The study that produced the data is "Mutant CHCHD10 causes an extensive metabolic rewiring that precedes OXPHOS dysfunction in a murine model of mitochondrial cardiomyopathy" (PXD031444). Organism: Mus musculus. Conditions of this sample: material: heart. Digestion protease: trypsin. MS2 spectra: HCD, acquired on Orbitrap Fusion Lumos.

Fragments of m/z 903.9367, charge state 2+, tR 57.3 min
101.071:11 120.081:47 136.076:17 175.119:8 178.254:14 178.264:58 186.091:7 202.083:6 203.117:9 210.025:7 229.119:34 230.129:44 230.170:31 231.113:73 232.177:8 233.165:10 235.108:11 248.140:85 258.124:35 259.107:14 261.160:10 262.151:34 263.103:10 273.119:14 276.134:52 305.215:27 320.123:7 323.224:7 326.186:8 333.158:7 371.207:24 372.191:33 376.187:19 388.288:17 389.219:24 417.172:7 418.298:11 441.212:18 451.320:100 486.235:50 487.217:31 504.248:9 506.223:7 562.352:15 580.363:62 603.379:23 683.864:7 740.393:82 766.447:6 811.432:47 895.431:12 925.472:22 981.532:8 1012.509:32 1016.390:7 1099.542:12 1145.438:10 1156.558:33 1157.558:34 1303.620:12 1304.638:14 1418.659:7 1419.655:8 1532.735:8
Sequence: QFLDFGSSNAC(+57.02)EK(+304.21)
Match confidence: very strong
Also possible: none found
Modified residues: carbamidomethylation on C11 and a TMTpro tag on K13; Molecular formula: C72[13C]7H120N18[15N]2O26S; Error: +0.5 ppm; Intensity explained: 69%; Backbone bonds with an ion: 11 of 12; Source protein: [Pyruvate dehydrogenase (acetyl-transferring)] kinase isozyme 2, mitochondrial (Pdk2, Q9JK42); Location: 35-47
Labelled peaks:
451.32,y1+
248.14,a2+
740.39,y3+
580.36,y2+
276.13,b2+
486.24,b4-H2O+
811.43,y4+
120.08,Imm-F
258.12,b2-H2O+
229.12,int. LD
1157.56,y8+ iso1
372.19,b3-NH3+
1156.56,y8+
1012.51,y6+
487.22,b4-NH3+
305.22,tag ion
371.21,b3-H2O+
389.22,b3+
925.47,y5+
376.19,int. FLD
562.35,y2-H2O+
273.12,int. SNA
259.11,b2-NH3+
895.43,precursor-NH3++
1099.54,y7+
1303.62,y9+
235.11,int. DF-CO
101.07,a1+
233.17,int. FL-CO
263.10,int. DF
261.16,int. FL
504.25,b4+
1419.66,y10+ iso1
320.12,int. DFG
1418.66,y10+
202.08,int. SN